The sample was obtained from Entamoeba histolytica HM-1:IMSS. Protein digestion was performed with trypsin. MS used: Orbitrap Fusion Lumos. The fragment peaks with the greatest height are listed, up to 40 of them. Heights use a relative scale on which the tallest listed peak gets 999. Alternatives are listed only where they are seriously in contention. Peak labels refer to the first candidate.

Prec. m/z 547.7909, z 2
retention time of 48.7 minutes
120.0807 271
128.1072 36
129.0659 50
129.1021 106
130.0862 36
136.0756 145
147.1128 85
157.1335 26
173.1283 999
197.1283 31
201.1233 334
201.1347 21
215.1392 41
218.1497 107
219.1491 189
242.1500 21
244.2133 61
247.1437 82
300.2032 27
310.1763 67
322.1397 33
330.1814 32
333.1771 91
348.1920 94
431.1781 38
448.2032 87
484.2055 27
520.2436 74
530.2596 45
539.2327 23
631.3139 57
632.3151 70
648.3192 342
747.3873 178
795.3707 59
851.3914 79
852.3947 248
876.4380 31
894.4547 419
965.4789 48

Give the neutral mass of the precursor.
1093.567 Da, calculated as (m/z − 1.00728) × 2.

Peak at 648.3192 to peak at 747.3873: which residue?
A gap of 99.0681 fits valine (V), residue mass 99.0684.

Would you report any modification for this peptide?
No, none to report.

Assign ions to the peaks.
147.1128	y1 +K
218.1497	y2 +A
333.1771	y3 +D
448.2032	y4 +D
648.3192	y6 +TV
747.3873	y7 +V
894.4547	y8 +F
201.1233	b2 +TV
348.1920	b3 +F
129.1021	y1-H2O
130.0862	y1-NH3
431.1781	y4-NH3
876.4380	y8-H2O
330.1814	b3-H2O
173.1283	a2
219.1491	internal VF-CO
247.1437	internal VF
120.0807	immonium F

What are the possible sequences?
TVFVTVDDAK (99%)